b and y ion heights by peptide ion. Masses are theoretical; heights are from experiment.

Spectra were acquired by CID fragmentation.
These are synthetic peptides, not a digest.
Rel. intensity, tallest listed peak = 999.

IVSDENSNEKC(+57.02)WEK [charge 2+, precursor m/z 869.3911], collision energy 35
276.155	19	y2+
300.192	5	b3+
415.219	17	b4+
462.235	59	y3+
497.227	6	y7++
540.743	10	y8++
544.261	24	b5+
597.764	53	y9++
622.265	241	y4+
658.304	24	b6+
662.285	223	y10++
719.799	106	y11++
731.817	12	b12++
745.336	39	b7+
750.360	191	y5+
763.315	999	y12++
796.338	41	b13++
812.849	174	y13++
859.379	27	b8+
879.403	46	y6+
988.422	77	b9+
993.446	81	y7+
1080.478	139	y8+
1116.517	36	b10+
1194.521	171	y9+
1276.547	51	b11+
1323.563	86	y10+
1438.590	30	y11+
1462.627	56	b12+
1525.622	146	y12+
1591.669	63	b13+
1624.691	2	y13+

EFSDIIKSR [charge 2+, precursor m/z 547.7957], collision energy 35
175.119	88	y1+
252.169	5	y4++
262.151	322	y2+
277.118	75	b2+
308.711	218	y5++
364.150	16	b3+
366.224	104	y6++
390.246	768	y3+
409.740	492	y7++
417.224	7	b7++
479.177	102	b4+
483.274	607	y8++
503.330	999	y4+
592.261	113	b5+
616.414	444	y5+
705.345	63	b6+
731.441	245	y6+
818.473	664	y7+
833.440	11	b7+
920.472	34	b8+
965.541	51	y8+

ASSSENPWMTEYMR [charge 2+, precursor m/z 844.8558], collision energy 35
246.108	1	b3+
306.159	24	y2+
333.140	5	b4+
462.183	32	b5+
469.223	111	y3+
508.720	6	y7++
557.246	22	y8++
576.226	115	b6+
598.265	153	y4+
614.268	35	y9++
673.279	20	b7+
678.789	11	y10++
699.313	402	y5+
722.305	25	y11++
765.821	109	y12++
809.337	45	y13++
830.354	227	y6+
859.358	114	b8+
990.399	123	b9+
1016.433	99	y7+
1091.446	49	b10+
1113.486	999	y8+
1220.489	39	b11+
1227.529	295	y9+
1356.571	62	y10+
1383.552	24	b12+
1443.603	25	y11+
1514.593	32	b13+
1530.635	6	y12+

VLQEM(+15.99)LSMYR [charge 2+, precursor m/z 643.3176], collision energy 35
213.160	104	b2+
335.173	79	y5++
338.182	505	y2+
341.218	175	b3+
469.223	666	y3+
470.261	299	b4+
473.212	999	y7++
537.241	913	y8++
556.255	673	y4+
593.783	428	y9++
617.296	209	b5+
669.339	311	y5+
730.380	187	b6+
816.374	201	y6+
817.412	323	b7+
945.417	539	y7+
948.453	188	b8+
1073.475	285	y8+
1111.516	196	b9+

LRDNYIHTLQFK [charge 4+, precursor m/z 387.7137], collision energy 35
147.113	41	y1+
147.594	41	y2++
193.113	19	b3++
250.135	84	b4++
258.482	19	y6+++
268.166	8	y4++
270.192	49	b2+
294.181	144	y2+
296.176	21	y7+++
304.828	43	b7+++
318.689	113	y5++
331.666	267	b5++
338.510	34	b8+++
350.531	151	y8+++
376.205	57	b9+++
385.219	1	b3+
418.891	5	b10+++
422.240	97	y3+
426.887	47	y10+++
443.761	999	y7++
456.738	55	b7++
478.921	247	y11+++
499.262	295	b4+
507.262	69	b8++
525.293	238	y8++
535.324	25	y4+
563.804	61	b9++
582.314	32	y9++
627.833	18	b10++
636.372	74	y5+
639.828	78	y10++
662.326	33	b5+
701.367	3	b11++
773.430	5	y6+
775.410	9	b6+

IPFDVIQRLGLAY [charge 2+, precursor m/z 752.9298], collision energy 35
211.144	4	b2+
253.118	127	y2+
346.708	1	y6++
358.213	46	b3+
366.202	43	y3+
423.224	63	y4+
467.279	12	y8++
473.239	192	b4+
485.279	126	b8++
536.308	118	y5+
541.821	80	b9++
570.332	570	b10++
572.308	415	b5+
574.327	11	y10++
626.874	743	b11++
662.393	695	b12++
685.392	181	b6+
692.409	636	y6+
696.388	639	y12++
813.451	188	b7+
820.468	677	y7+
933.552	999	y8+
969.552	481	b8+
1032.620	338	y9+
1082.636	515	b9+
1139.657	415	b10+
1147.647	344	y10+
1252.741	263	b11+
1294.715	359	y11+
1323.778	45	b12+
1391.768	74	y12+

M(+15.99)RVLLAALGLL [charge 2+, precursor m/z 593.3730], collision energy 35
245.186	27	y2+
302.207	42	y3+
304.144	2	b2+
315.194	2	b5++
350.712	1	b6++
386.231	10	b7++
403.212	11	b3+
415.292	77	y4+
442.773	56	b8++
471.284	676	b9++
486.329	54	y5+
516.296	24	b4+
527.826	999	b10++
557.366	36	y6+
629.380	44	b5+
670.450	14	y7+
700.417	73	b6+
771.455	114	b7+
783.534	7	y8+
882.602	4	y9+
884.539	150	b8+
941.560	316	b9+
1054.644	21	b10+

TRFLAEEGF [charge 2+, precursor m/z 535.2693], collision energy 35
166.086	425	y1+
223.108	566	y2+
258.156	178	b2+
295.176	8	b5++
352.150	344	y3+
359.698	15	b6++
405.224	59	b3+
424.219	57	b7++
452.730	715	b8++
481.193	325	y4+
518.309	773	b4+
552.230	374	y5+
589.346	725	b5+
665.314	48	y6+
718.388	949	b6+
812.383	277	y7+
847.431	999	b7+
904.452	840	b8+
968.484	1	y8+

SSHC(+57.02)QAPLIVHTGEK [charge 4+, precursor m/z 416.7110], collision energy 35
147.113	4	y1+
175.071	3	b2+
191.099	1	y5+++
224.122	1	y6+++
276.155	2	y2+
286.145	12	y5++
299.512	6	y8+++
300.613	17	b5++
312.130	6	b3+
331.862	318	y9+++
333.177	9	y3+
335.680	7	y6++
336.132	266	b6++
355.541	17	y10+++
384.658	21	b7++
392.222	37	y7++
398.228	20	y11+++
410.873	8	b11+++
434.225	13	y4+
441.200	10	b8++
444.556	4	b12+++
448.764	42	y8++
451.571	24	y12+++
472.161	6	b4+
497.258	999	y13+++
497.290	999	y9++
497.742	584	b9++
506.577	9	b14+++
526.268	39	y14+++
532.809	55	y10++
547.277	4	b10++
571.283	13	y5+
596.838	3	y11++
600.219	19	b5+
615.806	2	b11++
670.352	18	y6+
671.257	79	b6+
676.853	2	y12++
694.841	1	b13++
768.309	1	b7+
783.436	29	y7+
881.393	1	b8+
896.520	3	y8+